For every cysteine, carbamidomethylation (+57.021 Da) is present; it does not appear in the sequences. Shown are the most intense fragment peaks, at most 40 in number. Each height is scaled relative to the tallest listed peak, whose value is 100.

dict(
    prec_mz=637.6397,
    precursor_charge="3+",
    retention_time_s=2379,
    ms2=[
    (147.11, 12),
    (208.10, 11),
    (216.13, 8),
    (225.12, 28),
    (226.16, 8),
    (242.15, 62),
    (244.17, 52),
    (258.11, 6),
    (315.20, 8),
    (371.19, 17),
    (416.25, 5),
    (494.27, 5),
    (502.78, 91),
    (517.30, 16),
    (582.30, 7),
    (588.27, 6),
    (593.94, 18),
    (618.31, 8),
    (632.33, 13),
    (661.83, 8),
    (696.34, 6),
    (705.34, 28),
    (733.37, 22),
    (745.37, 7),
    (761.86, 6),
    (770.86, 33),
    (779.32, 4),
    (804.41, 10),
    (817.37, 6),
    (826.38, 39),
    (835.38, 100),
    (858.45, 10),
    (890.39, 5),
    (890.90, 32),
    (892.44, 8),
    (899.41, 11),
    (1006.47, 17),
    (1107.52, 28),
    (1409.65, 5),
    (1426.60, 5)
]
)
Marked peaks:
y1 +K: 147.11
y2 +P: 244.17
y3 +A: 315.20
y4 +T: 416.25
y5 +T: 517.30
y6 +D: 632.33
y7 +T: 733.37
y8 +A: 804.41
y10 +DS: 1006.47
y12++ +KT: 618.31
y13++ +S: 661.83
y14++ +S: 705.34
y15++ +M: 770.86
y16++ +E: 835.38
y17++ +Q: 899.41
b2 +LQ: 242.15
b3 +E: 371.19
y2-H2O: 226.16
y14-H2O++: 696.34
y15-H2O++: 761.86
y16-H2O++: 826.38
y17-NH3++: 890.90
b2-NH3: 225.12
int. SK: 216.13
int. QE: 258.11
Interpretation: LQEMSSKTDSATDTTAPK, probability 0.99
Formula: C77H131N21O33S | Theoretical neutral mass: 1909.8939 Da | Explained intensity: 72% | Backbone bonds with an ion: 15 of 17 | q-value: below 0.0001 | Organism: Mus musculus | Residues the ladder does not order: K7-T8, D9-S10

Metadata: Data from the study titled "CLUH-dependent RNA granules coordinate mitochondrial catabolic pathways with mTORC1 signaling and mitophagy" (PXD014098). The sample was obtained from Mus musculus. Conditions of this sample: material: primary hepatocytes; genotype: liver-specific Cluh knockout. Enzymatic digestion was performed using trypsin. Spectra were acquired by HCD fragmentation; the instrument was Q Exactive.